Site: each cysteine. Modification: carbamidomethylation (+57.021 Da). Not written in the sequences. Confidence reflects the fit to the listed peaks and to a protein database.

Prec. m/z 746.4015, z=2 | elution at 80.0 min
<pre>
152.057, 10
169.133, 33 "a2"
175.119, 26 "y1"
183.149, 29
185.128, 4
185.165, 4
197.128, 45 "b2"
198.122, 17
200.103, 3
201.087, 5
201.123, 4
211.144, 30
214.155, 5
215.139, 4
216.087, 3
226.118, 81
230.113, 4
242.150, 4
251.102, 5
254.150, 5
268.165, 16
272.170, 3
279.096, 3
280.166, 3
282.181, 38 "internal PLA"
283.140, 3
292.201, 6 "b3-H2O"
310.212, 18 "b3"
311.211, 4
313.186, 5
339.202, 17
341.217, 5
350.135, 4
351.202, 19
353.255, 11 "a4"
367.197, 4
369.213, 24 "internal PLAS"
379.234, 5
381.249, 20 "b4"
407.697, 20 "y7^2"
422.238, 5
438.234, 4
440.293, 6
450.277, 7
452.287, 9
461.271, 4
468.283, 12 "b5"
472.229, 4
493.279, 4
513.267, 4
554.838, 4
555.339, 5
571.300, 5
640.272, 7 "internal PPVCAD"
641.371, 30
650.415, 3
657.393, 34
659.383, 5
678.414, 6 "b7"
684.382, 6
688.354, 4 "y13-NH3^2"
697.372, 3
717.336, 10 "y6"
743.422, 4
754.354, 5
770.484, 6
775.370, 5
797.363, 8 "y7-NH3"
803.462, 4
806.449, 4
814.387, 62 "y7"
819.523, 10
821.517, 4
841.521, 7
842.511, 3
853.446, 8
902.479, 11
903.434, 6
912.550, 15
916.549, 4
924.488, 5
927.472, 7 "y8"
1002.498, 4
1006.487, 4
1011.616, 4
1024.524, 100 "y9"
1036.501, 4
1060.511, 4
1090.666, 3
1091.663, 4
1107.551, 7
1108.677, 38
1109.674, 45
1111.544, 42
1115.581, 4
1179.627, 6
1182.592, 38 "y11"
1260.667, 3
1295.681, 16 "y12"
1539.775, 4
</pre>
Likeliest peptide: VPLASPLPPVCADR
Certainty: 99%
Modified residues: only the fixed ones
Molecular formula: C66H110N18O19S
Precursor mass error: -2.1 ppm
Matched intensity: 41%
Cleavages seen: 8 of 13
Taxon: Ruegeria pomeroyi
Looks chimeric with: GVPQPVAALPVATAAK [z=2] - b3 254.150, y5 461.271, y7 657.393, y10 912.550, y11 1011.616, y12 1108.677

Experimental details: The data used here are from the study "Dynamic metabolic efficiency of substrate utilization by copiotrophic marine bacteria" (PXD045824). Species in the dataset: Alteromonas macleodii and Ruegeria pomeroyi DSS-3. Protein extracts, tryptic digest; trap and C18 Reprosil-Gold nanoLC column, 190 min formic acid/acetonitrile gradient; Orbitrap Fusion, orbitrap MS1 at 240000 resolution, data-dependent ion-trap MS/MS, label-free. The sample: strain: DSS-3; material: cells; medium: glucose + acetate. The protein sample was treated with trypsin for digestion. What were the spectra measured on? Orbitrap Fusion.